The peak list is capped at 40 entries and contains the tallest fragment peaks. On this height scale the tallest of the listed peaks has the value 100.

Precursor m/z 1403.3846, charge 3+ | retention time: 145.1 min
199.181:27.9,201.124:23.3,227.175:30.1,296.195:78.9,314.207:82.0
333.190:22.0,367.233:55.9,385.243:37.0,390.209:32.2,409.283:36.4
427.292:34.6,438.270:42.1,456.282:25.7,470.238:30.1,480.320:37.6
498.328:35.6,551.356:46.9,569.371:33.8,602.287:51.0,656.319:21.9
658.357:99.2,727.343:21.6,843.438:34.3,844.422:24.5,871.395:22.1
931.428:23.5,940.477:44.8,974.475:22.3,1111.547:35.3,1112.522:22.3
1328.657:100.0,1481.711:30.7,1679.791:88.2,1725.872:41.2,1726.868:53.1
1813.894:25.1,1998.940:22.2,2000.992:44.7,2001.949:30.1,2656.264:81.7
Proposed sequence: ILSLLAASGPTWDQVPPFQWSTSPFSGLLHMGQPDLWK
Estimated probability: 85%
Not ruled out: another sequence or form 15%
Elemental formula: C198H291N47O53S
Theoretical neutral mass: 4207.1241 Da
Precursor mass error: +1.9 ppm
Matched intensity: 53%
Bond coverage: 11 of 37
Peak identities:
a2: 199.181
LS internal: 201.124
b2: 227.175
b3-H2O: 296.195
b3: 314.207
y2: 333.190
SLLA internal: 385.243
b4-H2O: 409.283
b4: 427.292
PPFQ internal: 470.238
PPFQW internal: 656.319
y5: 658.357
PTWDQV internal: 727.343
y7: 843.438
y8: 974.475
y9: 1111.547
y23++: 1328.657
y15: 1725.872
y15 iso1: 1726.868
y18: 2000.992

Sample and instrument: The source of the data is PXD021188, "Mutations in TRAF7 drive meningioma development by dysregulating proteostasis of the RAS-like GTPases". The sample derives from Homo sapiens. Experimental condition: material: primary meningeal cells; extract: tryptic digest, total proteome. Protein digestion was performed with trypsin. Mass spectrometer used: Q Exactive HF.